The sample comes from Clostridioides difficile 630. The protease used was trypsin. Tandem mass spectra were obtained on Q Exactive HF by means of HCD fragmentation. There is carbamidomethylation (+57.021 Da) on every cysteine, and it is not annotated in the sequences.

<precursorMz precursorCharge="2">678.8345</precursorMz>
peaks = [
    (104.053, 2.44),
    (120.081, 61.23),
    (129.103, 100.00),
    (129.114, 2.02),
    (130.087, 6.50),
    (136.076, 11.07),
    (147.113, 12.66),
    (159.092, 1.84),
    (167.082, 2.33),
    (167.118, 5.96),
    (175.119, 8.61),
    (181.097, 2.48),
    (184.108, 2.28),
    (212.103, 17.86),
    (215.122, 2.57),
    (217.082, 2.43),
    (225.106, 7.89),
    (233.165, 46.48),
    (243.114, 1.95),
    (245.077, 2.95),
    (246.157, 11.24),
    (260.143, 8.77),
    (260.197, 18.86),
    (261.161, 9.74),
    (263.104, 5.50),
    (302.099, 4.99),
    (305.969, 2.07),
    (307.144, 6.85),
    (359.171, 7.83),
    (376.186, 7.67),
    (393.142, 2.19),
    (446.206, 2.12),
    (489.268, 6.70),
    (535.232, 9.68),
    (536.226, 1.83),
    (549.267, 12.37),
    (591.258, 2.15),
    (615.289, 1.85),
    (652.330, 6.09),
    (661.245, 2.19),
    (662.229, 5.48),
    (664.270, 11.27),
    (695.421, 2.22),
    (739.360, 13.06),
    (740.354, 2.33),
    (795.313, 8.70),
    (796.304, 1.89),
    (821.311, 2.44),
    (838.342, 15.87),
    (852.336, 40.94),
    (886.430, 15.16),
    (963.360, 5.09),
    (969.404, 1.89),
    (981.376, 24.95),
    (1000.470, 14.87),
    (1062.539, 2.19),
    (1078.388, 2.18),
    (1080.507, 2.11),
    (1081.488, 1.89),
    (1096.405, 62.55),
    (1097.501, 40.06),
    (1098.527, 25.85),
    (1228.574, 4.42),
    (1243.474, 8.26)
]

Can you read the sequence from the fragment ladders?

The precursor ion at m/z 678.8345 carries charge 2+, so its neutral mass is 1355.654 Da.

The y-ion series, read from the C-terminus, with a start of 19.018 (water plus a proton):
y1 147.113: +128.095 = K
y2 260.197: +113.084 = L/I
y4 489.268: +229.071 = a mass that would fit D + N
y5 652.330: +163.062 = Y
y6 739.360: +87.030 = S
y7 886.430: +147.070 = F
y8 1000.470: +114.040 = N
y10 1228.574: +228.104 = a mass that would fit D + L/I, or E + V, or M + P, or N + N
Subtract the last y ion from the whole peptide (MH+): 128.09 = K

Putting the steps together: K[228.104 Da]NFSY[229.071 Da]LK. This is not a full sequence. Leu and Ile weigh the same, so both are written L.

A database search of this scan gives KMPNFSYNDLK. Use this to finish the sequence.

- MP: calculated 228.093, observed 228.104
- ND: calculated 229.070, observed 229.071
The peptide's calculated mass is 1355.654 Da.

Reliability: firm, 99%
Peaks accounted for: 147.113 = y1+ | 260.197 = y2+ | 489.268 = y4+ | 652.330 = y5+ | 739.360 = y6+ | 886.430 = y7+ | 1000.470 = y8+ | 549.267 = y9++ | 1228.574 = y10+ | 260.143 = b2+ | 129.103 = y1-H2O+ | 130.087 = y1-NH3+ | 1080.507 = y9-NH3+ | 243.114 = b2-NH3+ | 359.171 = internal-PNF | 393.142 = internal-YND | 446.206 = internal-PNFS | 104.053 = M immonium | 120.081 = F immonium | 136.076 = Y immonium
Looks chimeric with: LFDEGMECEAR (2+), giving 175.119 = y1+ | 246.157 = y2+ | 261.161 = b2+ | 376.186 = b3+ | 535.232 = y4+ | 664.270 = y5+ | 795.313 = y6+ | 852.336 = y7+ | 981.376 = y8+ | 1096.405 = y9+ | 1243.474 = y10+